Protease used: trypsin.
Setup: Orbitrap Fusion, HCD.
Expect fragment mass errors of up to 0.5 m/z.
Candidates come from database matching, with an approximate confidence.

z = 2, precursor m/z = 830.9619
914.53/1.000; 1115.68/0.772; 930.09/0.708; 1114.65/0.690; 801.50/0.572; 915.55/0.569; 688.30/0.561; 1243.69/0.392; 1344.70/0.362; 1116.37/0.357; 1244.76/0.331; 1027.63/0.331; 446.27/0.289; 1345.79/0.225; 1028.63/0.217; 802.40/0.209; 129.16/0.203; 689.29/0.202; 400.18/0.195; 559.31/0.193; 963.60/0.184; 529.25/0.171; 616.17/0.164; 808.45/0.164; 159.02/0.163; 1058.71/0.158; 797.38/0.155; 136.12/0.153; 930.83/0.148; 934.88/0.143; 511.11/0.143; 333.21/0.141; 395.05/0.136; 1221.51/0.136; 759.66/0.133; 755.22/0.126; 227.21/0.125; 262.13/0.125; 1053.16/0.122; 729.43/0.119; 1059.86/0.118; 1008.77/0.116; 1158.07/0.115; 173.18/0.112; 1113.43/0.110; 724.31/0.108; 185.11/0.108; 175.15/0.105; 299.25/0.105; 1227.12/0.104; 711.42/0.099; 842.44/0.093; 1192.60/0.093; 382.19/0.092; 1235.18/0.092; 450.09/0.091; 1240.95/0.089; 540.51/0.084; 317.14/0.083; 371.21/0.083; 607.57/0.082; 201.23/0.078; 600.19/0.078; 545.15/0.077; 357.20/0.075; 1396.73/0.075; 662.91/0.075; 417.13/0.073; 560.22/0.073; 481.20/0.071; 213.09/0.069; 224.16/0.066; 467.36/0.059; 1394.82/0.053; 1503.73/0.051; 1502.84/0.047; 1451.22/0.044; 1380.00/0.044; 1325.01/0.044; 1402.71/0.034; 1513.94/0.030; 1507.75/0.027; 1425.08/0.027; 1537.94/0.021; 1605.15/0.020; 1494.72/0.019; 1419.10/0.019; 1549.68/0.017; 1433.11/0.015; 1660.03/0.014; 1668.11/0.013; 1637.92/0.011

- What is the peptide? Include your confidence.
  GTGTTESILIEILASR
How sure: 99%

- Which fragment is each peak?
  b(2) 159.02
y(1) 175.15
y(2) 262.13
b(4) 317.14
y(3) 333.21
b(5)-H2O 400.18
y(4) 446.27
b(6)-H2O 529.25
y(5) 559.31
y(5) M+1 560.22
b(7)-H2O 616.17
y(6) 688.30
y(6) M+1 689.29
y(7) 801.50
y(7) M+1 802.40
b(9)-H2O 842.44
y(8) 914.53
y(8) M+1 915.55
y(9) 1027.63
y(9) M+1 1028.63
y(10) 1114.65
y(11) 1243.69
y(11) M+1 1244.76
y(12) 1344.70
y(12) M+1 1345.79
y(14) 1502.84
y(14) M+1 1503.73

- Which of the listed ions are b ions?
  b2 and b4.

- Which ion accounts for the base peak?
  The peak at m/z 914.53 is assigned to y(8), which represents the last 8 residues (LIEILASR), charge 1+.